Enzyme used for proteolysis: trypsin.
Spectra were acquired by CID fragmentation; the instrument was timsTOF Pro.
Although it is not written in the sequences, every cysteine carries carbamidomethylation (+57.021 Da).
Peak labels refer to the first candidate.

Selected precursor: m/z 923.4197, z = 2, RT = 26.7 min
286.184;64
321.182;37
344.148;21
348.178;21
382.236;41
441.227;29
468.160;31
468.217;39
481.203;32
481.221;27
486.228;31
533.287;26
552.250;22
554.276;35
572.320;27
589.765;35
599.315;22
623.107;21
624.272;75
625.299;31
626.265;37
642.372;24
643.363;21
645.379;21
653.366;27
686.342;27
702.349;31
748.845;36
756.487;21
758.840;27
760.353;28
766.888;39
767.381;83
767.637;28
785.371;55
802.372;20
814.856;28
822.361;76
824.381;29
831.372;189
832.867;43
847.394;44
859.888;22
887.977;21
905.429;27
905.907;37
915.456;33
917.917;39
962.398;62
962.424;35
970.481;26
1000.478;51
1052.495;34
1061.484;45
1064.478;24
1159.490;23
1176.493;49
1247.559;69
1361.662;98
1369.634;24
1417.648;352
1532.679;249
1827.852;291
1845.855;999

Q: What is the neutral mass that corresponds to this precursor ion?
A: Subtract 1.00728 from the m/z and multiply the result by 2: 1844.825 Da.

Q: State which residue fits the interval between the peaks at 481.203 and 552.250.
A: The step is 71.047; alanine (A) has residue mass 71.037 and matches it.

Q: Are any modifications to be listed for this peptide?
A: Yes. Present: deamidation on N4.

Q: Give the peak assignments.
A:
precursor	1845.855
y14	1417.648
y15	1532.679
y16++	831.372
y16-H2O++	822.361
y12++	624.272
y12	1247.559
a3	286.184
y9	962.398
b8	785.371
y11	1176.493
y10	1061.484
y8	847.394
b5-H2O	468.217
y3	321.182
y4	481.203
b5	486.228
y7	760.353
y11-NH3	1159.490
y5	552.250
b6	599.315

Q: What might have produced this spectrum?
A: {"ALEN[Deamidated]GLADVDSHAACSSK": 0.99}